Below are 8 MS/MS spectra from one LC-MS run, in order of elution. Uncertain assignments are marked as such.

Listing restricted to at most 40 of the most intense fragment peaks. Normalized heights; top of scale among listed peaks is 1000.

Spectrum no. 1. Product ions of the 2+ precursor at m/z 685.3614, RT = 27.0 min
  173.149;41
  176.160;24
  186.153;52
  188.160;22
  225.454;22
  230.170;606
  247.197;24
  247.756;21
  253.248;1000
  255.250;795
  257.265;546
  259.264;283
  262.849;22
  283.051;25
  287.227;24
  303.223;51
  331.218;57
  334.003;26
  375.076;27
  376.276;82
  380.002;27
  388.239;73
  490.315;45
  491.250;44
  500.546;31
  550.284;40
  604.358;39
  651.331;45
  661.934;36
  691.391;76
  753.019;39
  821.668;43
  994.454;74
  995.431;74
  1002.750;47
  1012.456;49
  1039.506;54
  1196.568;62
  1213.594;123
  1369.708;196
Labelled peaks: 376.276 y1 +K[+229.1629], 490.315 y2 +N, 604.358 y3 +N, 691.391 y4 +S, 1039.506 y8, 331.218 b1 +[+229.1629]-T, 388.239 b2 +G, 491.250 b3 +C, 994.454 b8, 303.223 a1, 1369.708 precursor, 230.170 intact tag
Match: [+229.1629]-TGCSTSNNK[+229.1629], 0.90
Protein's organism: Pisum sativum

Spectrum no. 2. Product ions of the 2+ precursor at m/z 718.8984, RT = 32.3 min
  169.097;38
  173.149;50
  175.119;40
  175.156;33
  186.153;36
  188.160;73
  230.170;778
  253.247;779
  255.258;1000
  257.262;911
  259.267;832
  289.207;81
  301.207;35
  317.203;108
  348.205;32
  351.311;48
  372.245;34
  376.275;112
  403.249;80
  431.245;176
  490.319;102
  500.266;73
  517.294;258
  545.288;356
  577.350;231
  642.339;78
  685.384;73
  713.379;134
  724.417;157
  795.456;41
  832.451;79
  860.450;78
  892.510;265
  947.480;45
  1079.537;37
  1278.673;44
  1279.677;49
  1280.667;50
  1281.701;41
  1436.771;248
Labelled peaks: 376.275 y1 +K[TMT6plex], 490.319 y2 +N, 577.350 y3 +S, 724.417 y4 +F, 795.456 y5 +A, 892.510 y6 +P, 317.203 b1 +[TMT6plex]-S, 431.245 b2 +N, 545.288 b3 +N, 642.339 b4 +P, 713.379 b5 +A, 860.450 b6 +F, 947.480 b7 +S, 289.207 a1, 403.249 a2, 517.294 a3, 685.384 a5, 832.451 a6, 230.170 intact tag
Match: [TMT6plex]-SNNPAFSNK[TMT6plex], 0.99
Protein's organism: Pisum sativum

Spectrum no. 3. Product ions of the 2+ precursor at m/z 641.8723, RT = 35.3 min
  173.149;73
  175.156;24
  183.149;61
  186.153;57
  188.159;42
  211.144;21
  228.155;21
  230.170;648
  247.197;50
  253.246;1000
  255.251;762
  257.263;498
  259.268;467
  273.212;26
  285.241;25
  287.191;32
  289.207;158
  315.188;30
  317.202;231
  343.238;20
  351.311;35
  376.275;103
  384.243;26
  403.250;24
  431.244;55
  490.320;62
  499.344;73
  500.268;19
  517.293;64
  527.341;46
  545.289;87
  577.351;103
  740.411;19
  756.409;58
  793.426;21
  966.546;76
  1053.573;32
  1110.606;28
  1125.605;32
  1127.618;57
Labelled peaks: 376.275 y1 +K[TMT6plex], 490.320 y2 +N, 577.351 y3 +S, 966.546 y6 +P[Oxidation]YL, 317.202 b1 +[TMT6plex]-S, 793.426 b5, 289.207 a1, 230.170 intact tag
Match: [TMT6plex]-SP[Oxidation]YLSNK[TMT6plex], 0.30; alternatively [TMT6plex]-SSEFINK[TMT6plex], 0.05; alternatively something else, 0.65
The fragments do not clearly separate these candidates.

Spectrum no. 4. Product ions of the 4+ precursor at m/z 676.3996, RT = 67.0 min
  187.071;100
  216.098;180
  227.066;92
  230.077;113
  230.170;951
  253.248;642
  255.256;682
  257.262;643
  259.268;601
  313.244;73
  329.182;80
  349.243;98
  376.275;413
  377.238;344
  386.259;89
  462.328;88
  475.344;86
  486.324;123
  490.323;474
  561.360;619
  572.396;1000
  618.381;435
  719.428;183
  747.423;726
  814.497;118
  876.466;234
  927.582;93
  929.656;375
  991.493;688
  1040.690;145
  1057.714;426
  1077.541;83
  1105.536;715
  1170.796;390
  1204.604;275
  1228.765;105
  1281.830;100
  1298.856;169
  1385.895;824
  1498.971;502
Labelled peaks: 376.275 y1 +K[TMT6plex], 475.344 y2 +V, 572.396 y3 +P, 929.656 y4 +K[TMT6plex], 1057.714 y5 +Q, 1170.796 y6 +I, 1298.856 y7 +Q, 1385.895 y8 +S, 1498.971 y9 +I, 377.238 b1 +[TMT6plex]-F, 490.323 b2 +L, 561.360 b3 +A, 618.381 b4 +G, 747.423 b5 +E, 876.466 b6 +E, 991.493 b7 +D, 1105.536 b8 +N, 1204.604 b9 +V, 1040.690 y5-NH3, 1281.830 y7-NH3, 349.243 a1, 462.328 a2, 719.428 a5, 1077.541 a8, 187.071 int GE, 216.098 int SQ, 230.077 int DN, 329.182 int ISQ, 486.324 int QK[TMT6plex], 230.170 intact tag
Match: [TMT6plex]-FLAGEEDNVISQIQK[TMT6plex]PVK[TMT6plex], 0.99

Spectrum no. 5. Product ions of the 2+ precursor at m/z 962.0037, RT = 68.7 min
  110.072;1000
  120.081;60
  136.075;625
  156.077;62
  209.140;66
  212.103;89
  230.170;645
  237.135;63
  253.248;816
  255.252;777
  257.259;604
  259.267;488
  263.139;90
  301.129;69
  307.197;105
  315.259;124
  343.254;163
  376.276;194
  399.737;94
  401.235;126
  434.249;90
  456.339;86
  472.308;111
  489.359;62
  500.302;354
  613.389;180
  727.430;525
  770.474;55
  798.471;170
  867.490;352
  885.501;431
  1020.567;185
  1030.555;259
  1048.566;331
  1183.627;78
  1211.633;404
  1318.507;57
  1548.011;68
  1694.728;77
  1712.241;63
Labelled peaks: 263.139 y2 +PF, 401.235 b2 +[TMT6plex]-GN, 500.302 b3 +V, 613.389 b4 +L, 727.430 b5 +N, 798.471 b6 +A, 885.501 b7 +S, 1048.566 b8 +Y, 1211.633 b9 +Y, 867.490 b7-H2O, 1030.555 b8-H2O, 472.308 a3, 770.474 a6, 1020.567 a8, 1183.627 a9, 209.140 int HV-CO, 212.103 int NP, 237.135 int HV, 301.129 int YH, 110.072 immonium H, 120.081 immonium F, 136.075 immonium Y, 230.170 intact tag
Match: [TMT6plex]-GNVLNASYYHVVNPF, 0.99

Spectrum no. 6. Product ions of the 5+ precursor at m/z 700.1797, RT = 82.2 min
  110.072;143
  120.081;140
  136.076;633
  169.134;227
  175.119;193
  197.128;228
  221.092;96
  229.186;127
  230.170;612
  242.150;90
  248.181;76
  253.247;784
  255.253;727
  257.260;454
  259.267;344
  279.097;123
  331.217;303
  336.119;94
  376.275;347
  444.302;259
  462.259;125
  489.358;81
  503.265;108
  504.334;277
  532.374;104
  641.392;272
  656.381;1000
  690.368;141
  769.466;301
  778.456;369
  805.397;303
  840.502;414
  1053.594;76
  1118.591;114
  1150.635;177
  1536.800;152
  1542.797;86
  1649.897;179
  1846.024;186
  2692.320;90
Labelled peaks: 376.275 y1 +K[TMT6plex], 504.334 y2 +Q, 641.392 y3 +H, 778.456 y4 +H, 1150.635 y7 +MQI, 1649.897 y12, 1846.024 y14 +PV, 331.217 b1 +[TMT6plex]-T, 444.302 b2 +L, 656.381 b4 +PD, 769.466 b5 +L, 840.502 b6 +A, 1118.591 b8 +YD, 169.134 int PV-CO, 197.128 int PV, 221.092 int YG, 242.150 int QI, 279.097 int YD, 336.119 int DYG, 110.072 immonium H, 136.076 immonium Y, 230.170 intact tag
Match: [TMT6plex]-TLPDLAYDYGALEPVISGEIMQIHHQK[TMT6plex], 0.99

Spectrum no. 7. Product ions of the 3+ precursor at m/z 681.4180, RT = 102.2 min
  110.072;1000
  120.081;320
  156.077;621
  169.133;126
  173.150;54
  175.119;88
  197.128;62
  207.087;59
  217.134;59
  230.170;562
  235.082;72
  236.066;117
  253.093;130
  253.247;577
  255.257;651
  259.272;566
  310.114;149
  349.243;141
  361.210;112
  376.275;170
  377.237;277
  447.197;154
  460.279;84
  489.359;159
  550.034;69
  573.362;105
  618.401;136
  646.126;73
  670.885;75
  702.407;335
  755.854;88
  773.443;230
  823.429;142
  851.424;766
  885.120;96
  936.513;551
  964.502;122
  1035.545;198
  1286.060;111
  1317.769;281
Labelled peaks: 376.275 y1 +K[TMT6plex], 489.359 y2 +I, 618.401 y3 +E, 361.210 b1 +[TMT6plex]-M, 460.279 b2 +V, 573.362 b3 +I, 702.407 b4 +E, 773.443 b5 +A, 230.170 intact tag
Match: [TMT6plex]-MVIEALLDLPVEIK[TMT6plex] as its M+1 isotope, 0.90

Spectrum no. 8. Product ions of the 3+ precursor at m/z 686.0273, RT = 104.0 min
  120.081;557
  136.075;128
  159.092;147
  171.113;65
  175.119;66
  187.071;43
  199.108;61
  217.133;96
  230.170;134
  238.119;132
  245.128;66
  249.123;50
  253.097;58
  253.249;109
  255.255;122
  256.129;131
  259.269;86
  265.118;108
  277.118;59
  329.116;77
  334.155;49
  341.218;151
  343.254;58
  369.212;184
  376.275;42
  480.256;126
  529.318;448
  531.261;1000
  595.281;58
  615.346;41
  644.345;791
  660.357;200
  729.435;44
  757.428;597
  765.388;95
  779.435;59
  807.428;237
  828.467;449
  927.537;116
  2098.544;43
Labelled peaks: 329.116 y2 +M[Oxidation]Y, 531.261 b3 +[TMT6plex]-EGD, 644.345 b4 +I, 757.428 b5 +I, 828.467 b6 +A, 927.537 b7 +V, 265.118 y2-CH4SO, 729.435 a5, 171.113 int AV, 199.108 int PT, 238.119 int PTG-H2O, 256.129 int PTG, 334.155 int FW, 369.212 int AVPT, 615.346 int PTGIVF, 120.081 immonium F, 136.075 immonium Y, 159.092 immonium W, 230.170 intact tag
Match: [TMT6plex]-EGDIIAVPTGIVFWM[Oxidation]Y, 0.85; alternatively something else, 0.15

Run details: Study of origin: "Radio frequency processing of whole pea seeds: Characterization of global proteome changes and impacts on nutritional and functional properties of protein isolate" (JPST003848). The sample was sourced from Lathyrus oleraceus subsp. oleraceus. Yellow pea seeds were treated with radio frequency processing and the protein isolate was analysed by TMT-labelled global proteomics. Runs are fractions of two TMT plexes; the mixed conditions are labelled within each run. Protein isolate from pea seeds, TMT labelling, fractionation into 8 fractions per plex, LC-MS/MS on Q Exactive. Sample details: material: seed protein isolate. Digestion protease: trypsin. Source instrument: Q Exactive.